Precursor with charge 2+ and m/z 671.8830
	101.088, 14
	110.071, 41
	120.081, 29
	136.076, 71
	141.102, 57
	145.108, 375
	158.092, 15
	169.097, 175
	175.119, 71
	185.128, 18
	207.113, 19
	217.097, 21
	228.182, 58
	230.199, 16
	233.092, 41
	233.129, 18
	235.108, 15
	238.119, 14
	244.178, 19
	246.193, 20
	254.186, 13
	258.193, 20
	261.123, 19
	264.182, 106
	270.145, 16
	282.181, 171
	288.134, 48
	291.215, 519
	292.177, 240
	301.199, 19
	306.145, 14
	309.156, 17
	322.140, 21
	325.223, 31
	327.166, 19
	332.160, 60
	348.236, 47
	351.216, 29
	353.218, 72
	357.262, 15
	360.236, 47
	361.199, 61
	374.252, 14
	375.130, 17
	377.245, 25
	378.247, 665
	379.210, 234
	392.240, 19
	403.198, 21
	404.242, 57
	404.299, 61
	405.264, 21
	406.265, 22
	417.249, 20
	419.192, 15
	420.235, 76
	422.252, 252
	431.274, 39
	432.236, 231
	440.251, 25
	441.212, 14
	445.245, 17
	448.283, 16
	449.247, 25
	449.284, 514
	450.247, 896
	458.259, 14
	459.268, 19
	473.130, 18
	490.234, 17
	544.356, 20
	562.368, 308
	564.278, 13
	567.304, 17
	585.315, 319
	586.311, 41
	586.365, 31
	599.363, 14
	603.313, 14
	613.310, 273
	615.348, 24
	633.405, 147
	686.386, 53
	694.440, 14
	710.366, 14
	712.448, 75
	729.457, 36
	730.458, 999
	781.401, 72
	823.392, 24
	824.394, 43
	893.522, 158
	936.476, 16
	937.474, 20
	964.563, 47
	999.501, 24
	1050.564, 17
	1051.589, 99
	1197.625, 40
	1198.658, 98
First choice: [iTRAQ4plex]-FSAYPALASK[iTRAQ4plex] (prob. 99%)
Monoisotopic mass: 1341.7536 Da; Error: -1.6 ppm; Explained intensity: 83%; Species: Mus musculus; Residues whose order the peaks leave open: none
Peak identities: imm. F = 120.081 | imm. Y = 136.076 | int(PA-28) = 141.102 | whole tag = 145.108 | int(PA) = 169.097 | int(AL) = 185.128 | int(AY-28) = 207.113 | int(YP-28) = 233.129 | int(AY) = 235.108 | int(YP) = 261.123 | a1 = 264.182 | int(PAL) = 282.181 | y1 = 291.215 | b1 = 292.177 | int(SAY) = 322.140 | int(AYP) = 332.160 | a2 = 351.216 | int(PALA) = 353.218 | y2-18 = 360.236 | b2-18 = 361.199 | y2 = 378.247 | b2 = 379.210 | int(AYPA) = 403.198 | int(SAYP) = 419.192 | a3 = 422.252 | y3-18 = 431.274 | b3-18 = 432.236 | int(PALAS) = 440.251 | int(YPAL) = 445.245 | y3 = 449.284 | b3 = 450.247 | y4-18 = 544.356 | y4 = 562.368 | a4 = 585.315 | b4 = 613.310 | y5 = 633.405 | b5 = 710.366 | y6-18 = 712.448 | y6 = 730.458 | b6 = 781.401 | y7 = 893.522 | y8 = 964.563 | y9 = 1051.589

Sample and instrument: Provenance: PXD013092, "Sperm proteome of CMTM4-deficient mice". The sample under study is from Mus musculus. Sample conditions: material: sperm; itraq mix: Cmtm4 knockout and wild type. Proteolysis was carried out with trypsin. Instrument: Q Exactive.